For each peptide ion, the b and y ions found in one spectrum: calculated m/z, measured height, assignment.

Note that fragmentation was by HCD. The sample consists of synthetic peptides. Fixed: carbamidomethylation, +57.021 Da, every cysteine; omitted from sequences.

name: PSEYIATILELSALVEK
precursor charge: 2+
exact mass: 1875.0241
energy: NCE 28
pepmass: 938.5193
147.113; 105 <y1>
185.092; 66 <b2>
276.155; 69 <y2>
314.135; 306 <b3>
375.224; 123 <y3>
477.198; 701 <b4>
590.282; 463 <b5>
646.377; 93 <y6>
661.319; 315 <b6>
762.367; 241 <b7>
888.504; 499 <y8>
1001.588; 928 <y9>
1114.672; 384 <y10>
1215.719; 553 <y11>
1286.757; 999 <y12>
1399.841; 344 <y13>
1562.904; 114 <y14>

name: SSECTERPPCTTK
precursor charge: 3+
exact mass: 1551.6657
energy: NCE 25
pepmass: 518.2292
147.113; 22 <y1>
175.071; 288 <b2>
304.114; 41 <b3>
352.176; 18 <y6(2+)>
425.672; 19 <b7(2+)>
430.226; 54 <y7(2+)>
494.748; 111 <y8(2+)>
509.239; 18 <y4>
545.271; 306 <y9(2+)>
606.292; 12 <y5>
625.287; 670 <y10(2+)>
689.808; 999 <y11(2+)>
703.344; 44 <y6>
733.324; 271 <y12(2+)>

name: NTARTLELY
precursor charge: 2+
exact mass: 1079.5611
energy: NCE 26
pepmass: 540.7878
182.081; 717 <y1>
216.098; 105 <b2>
287.135; 9 <b3>
295.165; 344 <y2>
329.188; 13 <b6(2+)>
393.709; 171 <b7(2+)>
424.208; 23 <y3>
433.243; 3 <y7(2+)>
443.236; 30 <b4>
450.251; 86 <b8(2+)>
483.766; 5 <y8(2+)>
537.292; 4 <y4>
544.284; 22 <b5>
638.340; 4 <y5>
657.368; 129 <b6>
786.410; 999 <b7>
794.441; 47 <y6>
865.478; 206 <y7>
899.495; 745 <b8>
966.525; 20 <y8>

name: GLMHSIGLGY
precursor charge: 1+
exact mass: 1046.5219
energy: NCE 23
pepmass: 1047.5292
439.212; 207 <b4>
522.292; 13 <y5>
526.244; 303 <b5>
609.324; 55 <y6>
639.328; 496 <b6>
696.350; 310 <b7>
746.383; 209 <y7>
809.434; 999 <b8>
866.455; 403 <b9>
877.424; 97 <y8>
990.508; 9 <y9>

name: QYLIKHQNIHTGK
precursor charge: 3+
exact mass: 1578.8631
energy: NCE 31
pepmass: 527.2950
147.113; 160 <y1>
204.134; 250 <y2>
221.624; 17 <y4(2+)>
292.129; 114 <b2>
305.182; 364 <y3>
392.229; 49 <b6(2+)>
399.217; 59 <y7(2+)>
405.213; 74 <b3>
442.241; 251 <y4>
467.746; 728 <y8(2+)>
531.794; 730 <y9(2+)>
555.325; 109 <y5>
588.336; 633 <y10(2+)>
638.352; 18 <b10(2+)>
644.878; 999 <y11(2+)>
669.368; 295 <y6>
717.386; 165 <b12(2+)>
726.410; 265 <y12(2+)>
797.426; 244 <y7>
934.485; 249 <y8>
1062.580; 21 <y9>

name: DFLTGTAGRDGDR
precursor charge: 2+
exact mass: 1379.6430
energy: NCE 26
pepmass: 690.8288
175.119; 287 <y1>
263.103; 114 <b2>
347.167; 399 <y3>
376.187; 49 <b3>
503.239; 45 <y10(2+)>
559.781; 59 <y11(2+)>
633.315; 999 <y12(2+)>
919.463; 36 <b9>
1034.490; 364 <b10>
1206.539; 287 <b12>

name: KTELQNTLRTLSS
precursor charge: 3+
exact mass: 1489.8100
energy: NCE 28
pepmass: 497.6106
106.050; 999 <y1>
193.082; 661 <y2>
230.150; 67 <b2>
236.642; 14 <b4(2+)>
300.671; 135 <b5(2+)>
306.166; 22 <y3>
357.693; 77 <b6(2+)>
359.193; 139 <b3>
389.227; 106 <y7(2+)>
407.214; 17 <y4>
408.217; 222 <b7(2+)>
472.277; 334 <b4>
542.809; 138 <b9(2+)>
563.315; 393 <y5>
593.333; 371 <b10(2+)>
600.335; 242 <b5>
649.875; 951 <b11(2+)>
676.399; 739 <y6>
693.391; 981 <b12(2+)>
714.378; 187 <b6>
777.446; 371 <y7>
815.426; 69 <b7>
891.489; 201 <y8>

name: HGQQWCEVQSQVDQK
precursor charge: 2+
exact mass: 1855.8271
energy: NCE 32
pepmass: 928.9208
195.088; 743 <b2>
275.171; 900 <y2>
323.146; 389 <b3>
390.198; 833 <y3>
451.205; 477 <b4>
704.357; 922 <y6>
797.315; 613 <b6>
926.357; 796 <b7>
1025.426; 999 <b8>
1406.637; 477 <y11>
1582.670; 471 <b13>

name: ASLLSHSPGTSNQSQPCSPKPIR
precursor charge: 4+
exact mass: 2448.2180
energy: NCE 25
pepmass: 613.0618
159.076; 131 <b2>
175.119; 49 <y1>
272.160; 75 <b3>
385.245; 49 <b4>
425.725; 19 <b9(2+)>
433.228; 63 <y11(3+)>
471.242; 80 <y12(3+)>
476.248; 54 <b10(2+)>
477.763; 598 <y8(2+)>
500.253; 88 <y13(3+)>
519.764; 77 <b11(2+)>
533.935; 21 <y14(3+)>
541.792; 178 <y9(2+)>
576.786; 104 <b12(2+)>
585.308; 999 <y10(2+)>
614.304; 220 <y17(3+)>
640.815; 336 <b13(2+)>
649.338; 330 <y11(2+)>
659.990; 47 <y18(3+)>
684.331; 52 <b14(2+)>
688.997; 129 <b20(3+)>
689.001; 129 <y19(3+)>
696.367; 81 <b7>
706.359; 255 <y12(2+)>
721.348; 143 <b21(3+)>
726.696; 173 <y20(3+)>
748.360; 41 <b15(2+)>
749.875; 127 <y13(2+)>
759.043; 100 <b22(3+)>
764.390; 188 <y21(3+)>
793.401; 86 <y22(3+)>
850.442; 60 <b9>
877.436; 56 <y16(2+)>
951.489; 75 <b10>
954.519; 132 <y8>
1038.521; 49 <b11>
1152.564; 25 <b12>

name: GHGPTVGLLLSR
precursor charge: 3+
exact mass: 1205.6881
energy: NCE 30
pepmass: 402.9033
175.119; 388 <y1>
195.088; 131 <b2>
244.663; 56 <y4(2+)>
252.109; 80 <b3>
262.151; 377 <y2>
375.235; 999 <y3>
450.210; 122 <b5>
488.319; 910 <y4>
549.278; 81 <b6>
601.403; 149 <y5>
606.299; 400 <b7>
658.425; 508 <y6>
719.383; 262 <b8>
832.468; 23 <b9>

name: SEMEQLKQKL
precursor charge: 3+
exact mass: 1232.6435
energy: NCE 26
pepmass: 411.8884
132.102; 167 <y1>
217.082; 999 <b2>
260.197; 53 <y2>
443.771; 80 <y7(2+)>
509.292; 438 <y8(2+)>
516.350; 42 <y4>
573.813; 69 <y9(2+)>
629.434; 55 <y5>
757.493; 61 <y6>
886.536; 64 <y7>

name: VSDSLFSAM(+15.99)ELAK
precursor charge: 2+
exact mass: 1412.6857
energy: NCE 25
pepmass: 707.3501
147.113; 48 <y1>
187.108; 98 <b2>
218.150; 54 <y2>
302.135; 59 <b3>
331.234; 25 <y3>
389.167; 113 <b4>
456.728; 19 <y8(2+)>
460.277; 29 <y4>
502.251; 142 <b5>
513.270; 13 <y9(2+)>
556.786; 5 <y10(2+)>
607.312; 54 <y5>
614.300; 7 <y11(2+)>
649.319; 66 <b6>
657.816; 29 <y12(2+)>
678.349; 141 <y6>
765.381; 513 <y7>
807.388; 8 <b8>
912.450; 999 <y8>
954.424; 4 <b9>
1025.534; 161 <y9>
1083.466; 8 <b10>
1112.566; 103 <y10>
1196.550; 14 <b11>
1227.593; 159 <y11>
1267.588; 19 <b12>
1314.625; 82 <y12>

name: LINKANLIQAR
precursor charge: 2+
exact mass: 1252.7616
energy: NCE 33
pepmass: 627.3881
175.119; 111 <y1>
227.175; 236 <b2>
246.156; 58 <y2>
341.218; 110 <b3>
374.215; 138 <y3>
457.283; 194 <y8(2+)>
469.313; 28 <b4>
487.299; 198 <y4>
504.814; 3 <b9(2+)>
514.304; 466 <y9(2+)>
540.350; 107 <b5>
570.846; 126 <y10(2+)>
600.383; 143 <y5>
654.393; 42 <b6>
714.426; 595 <y6>
767.477; 33 <b7>
785.463; 999 <y7>
880.561; 12 <b8>
913.558; 247 <y8>
1027.601; 491 <y9>
1140.685; 14 <y10>

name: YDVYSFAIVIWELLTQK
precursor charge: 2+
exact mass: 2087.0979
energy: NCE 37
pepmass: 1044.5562
147.113; 90 <y1>
275.171; 119 <y2>
279.098; 999 <b2>
376.219; 225 <y3>
378.166; 339 <b3>
489.303; 285 <y4>
602.387; 132 <y5>
657.395; 164 <y11(2+)>
731.430; 133 <y6>
774.445; 101 <y13(2+)>
917.509; 308 <y7>
1030.593; 118 <y8>
1129.662; 114 <y9>